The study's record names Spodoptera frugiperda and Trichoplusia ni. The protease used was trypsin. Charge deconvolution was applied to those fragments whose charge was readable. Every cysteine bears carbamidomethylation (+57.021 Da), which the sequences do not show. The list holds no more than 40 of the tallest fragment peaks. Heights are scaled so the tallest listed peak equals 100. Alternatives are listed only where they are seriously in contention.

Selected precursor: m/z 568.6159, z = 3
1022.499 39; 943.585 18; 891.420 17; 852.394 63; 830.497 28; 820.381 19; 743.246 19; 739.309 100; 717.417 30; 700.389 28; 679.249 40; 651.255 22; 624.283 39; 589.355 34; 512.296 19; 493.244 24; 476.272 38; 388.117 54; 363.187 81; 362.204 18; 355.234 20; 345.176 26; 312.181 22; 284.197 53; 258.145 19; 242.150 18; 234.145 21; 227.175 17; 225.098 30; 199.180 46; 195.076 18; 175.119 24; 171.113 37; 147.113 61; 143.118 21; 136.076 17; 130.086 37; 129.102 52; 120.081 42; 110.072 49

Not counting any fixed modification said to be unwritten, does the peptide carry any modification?
Yes, it bears oxidation on M3.

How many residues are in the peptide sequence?
The peptide is 14 residues long.

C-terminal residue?
K (lysine).

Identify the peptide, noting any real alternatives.
EEM[Oxidation]MSHLIQLISEK (good)

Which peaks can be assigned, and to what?
imm. H (110.072), y1-H2O (129.102), y1-NH3 (130.086), y1 (147.113), y2-H2O (258.145), y3-H2O (345.176), int. LIQ (355.234), y3 (363.187), b3-H2O (388.117), y4 (476.272), y5 (589.355), y6-NH3 (700.389), y6 (717.417), b6-H2O (743.246), y7 (830.497), y8 (943.585)